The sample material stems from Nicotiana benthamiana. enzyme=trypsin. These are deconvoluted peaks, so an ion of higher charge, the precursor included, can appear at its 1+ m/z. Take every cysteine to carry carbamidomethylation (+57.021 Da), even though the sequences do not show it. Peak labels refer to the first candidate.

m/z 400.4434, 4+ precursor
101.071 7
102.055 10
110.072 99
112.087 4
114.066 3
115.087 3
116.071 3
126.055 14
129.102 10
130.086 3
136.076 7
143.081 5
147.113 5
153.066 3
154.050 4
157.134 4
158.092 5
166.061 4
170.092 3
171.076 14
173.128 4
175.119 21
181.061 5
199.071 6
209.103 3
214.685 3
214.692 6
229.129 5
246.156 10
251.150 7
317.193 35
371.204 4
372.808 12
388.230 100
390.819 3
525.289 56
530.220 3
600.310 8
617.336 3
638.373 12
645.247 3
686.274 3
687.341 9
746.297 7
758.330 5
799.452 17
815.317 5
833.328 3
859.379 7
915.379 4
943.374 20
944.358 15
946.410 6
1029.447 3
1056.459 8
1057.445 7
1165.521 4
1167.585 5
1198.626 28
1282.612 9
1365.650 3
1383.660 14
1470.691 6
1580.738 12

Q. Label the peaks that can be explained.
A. y1 +R at 175.119, y2 +A at 246.156, y3 +A at 317.193, y4 +A at 388.230, y5 +H at 525.289, y6 +L at 638.373, y10 at 1167.585, y11 +D at 1282.612, y12 +T at 1383.660, y13 +S at 1470.691, y1-NH3 at 158.092, y2-NH3 at 229.129, y4-NH3 at 371.204, y12-H2O at 1365.650, b2-NH3 at 199.071, b6-NH3 at 686.274, b7-NH3 at 815.317, b8-H2O at 943.374, b8-NH3 at 944.358, b9-H2O at 1056.459, b9-NH3 at 1057.445, a1 at 101.071, internal AA-CO at 115.087, internal AA at 143.081, internal HA at 209.103, internal LH at 251.150, internal RDEE at 530.220, immonium E at 102.055, immonium H at 110.072, immonium R-NH3 at 112.087

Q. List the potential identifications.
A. QSTDRDEELHAAAR, very strong

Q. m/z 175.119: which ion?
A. mz=175.119; ion=y1; description=the last residue (R), charge 1+